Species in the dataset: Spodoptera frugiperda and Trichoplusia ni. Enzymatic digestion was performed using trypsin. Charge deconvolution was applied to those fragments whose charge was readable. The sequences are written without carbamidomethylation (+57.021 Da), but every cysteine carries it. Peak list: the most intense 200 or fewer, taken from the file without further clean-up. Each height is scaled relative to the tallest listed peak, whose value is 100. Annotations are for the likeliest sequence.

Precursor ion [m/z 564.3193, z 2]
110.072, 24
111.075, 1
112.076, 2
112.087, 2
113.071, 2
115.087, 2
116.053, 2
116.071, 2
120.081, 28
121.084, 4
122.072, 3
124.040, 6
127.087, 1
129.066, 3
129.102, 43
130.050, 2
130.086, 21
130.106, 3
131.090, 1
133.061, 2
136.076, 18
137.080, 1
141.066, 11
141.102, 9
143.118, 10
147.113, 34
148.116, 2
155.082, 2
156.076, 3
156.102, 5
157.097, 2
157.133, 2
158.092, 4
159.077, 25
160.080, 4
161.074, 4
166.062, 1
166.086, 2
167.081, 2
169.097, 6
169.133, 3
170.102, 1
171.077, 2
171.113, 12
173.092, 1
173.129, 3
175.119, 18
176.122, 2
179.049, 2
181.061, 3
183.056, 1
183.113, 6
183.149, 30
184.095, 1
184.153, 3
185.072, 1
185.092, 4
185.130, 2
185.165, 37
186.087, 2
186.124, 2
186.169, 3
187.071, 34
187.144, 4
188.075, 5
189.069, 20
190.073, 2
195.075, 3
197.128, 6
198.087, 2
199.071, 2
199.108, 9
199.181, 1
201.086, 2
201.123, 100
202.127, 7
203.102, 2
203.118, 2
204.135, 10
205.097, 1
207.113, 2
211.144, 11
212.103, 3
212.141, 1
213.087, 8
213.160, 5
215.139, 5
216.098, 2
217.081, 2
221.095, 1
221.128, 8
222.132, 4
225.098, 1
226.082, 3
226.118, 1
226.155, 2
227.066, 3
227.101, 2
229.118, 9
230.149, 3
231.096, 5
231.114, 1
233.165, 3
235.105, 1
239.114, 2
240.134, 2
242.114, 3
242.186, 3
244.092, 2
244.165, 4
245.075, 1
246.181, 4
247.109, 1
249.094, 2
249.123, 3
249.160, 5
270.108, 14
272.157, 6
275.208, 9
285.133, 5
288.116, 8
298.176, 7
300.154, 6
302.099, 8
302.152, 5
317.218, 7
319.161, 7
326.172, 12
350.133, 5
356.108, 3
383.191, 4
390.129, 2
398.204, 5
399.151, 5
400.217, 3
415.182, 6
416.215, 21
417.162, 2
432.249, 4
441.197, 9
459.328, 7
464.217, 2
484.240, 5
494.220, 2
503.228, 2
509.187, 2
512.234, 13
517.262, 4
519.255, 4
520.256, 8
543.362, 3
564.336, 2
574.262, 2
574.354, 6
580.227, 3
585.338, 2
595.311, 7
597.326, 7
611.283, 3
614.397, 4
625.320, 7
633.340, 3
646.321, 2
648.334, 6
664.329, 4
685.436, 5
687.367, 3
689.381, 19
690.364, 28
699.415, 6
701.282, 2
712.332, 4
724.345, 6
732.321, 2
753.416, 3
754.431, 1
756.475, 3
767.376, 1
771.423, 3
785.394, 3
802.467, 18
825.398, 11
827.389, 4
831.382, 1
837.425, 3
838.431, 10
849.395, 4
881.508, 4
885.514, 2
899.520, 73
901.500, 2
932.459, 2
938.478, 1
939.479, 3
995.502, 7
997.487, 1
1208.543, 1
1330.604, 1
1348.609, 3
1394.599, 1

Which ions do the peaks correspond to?
147.113	y1
275.208	y2
459.328	y4
574.354	y5
689.381	y6
802.467	y7
899.520	y8
229.118	b2
326.172	b3
129.102	y1-18
130.086	y1-17
881.508	y8-18
201.123	a2
298.176	a3
300.154	int DAL
302.099	int DDA
415.182	int LDDA
441.197	int PLDD
512.234	int PLDDA
625.320	int PLDDAL
130.106	y1-18 isotope
131.090	y1-17 isotope
148.116	y1 isotope
202.127	a2 isotope

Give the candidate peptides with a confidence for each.
DIPLDDALKK (confident, 99%)

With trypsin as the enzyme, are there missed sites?
Missed sites: 1, after K9.

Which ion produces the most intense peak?
The peak at m/z 201.123 belongs to a2, i.e. the first 2 residues (DI), charge 1+, minus CO.

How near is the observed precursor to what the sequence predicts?
Referenced to the computed m/z of 564.3190, the error is +0.6 ppm.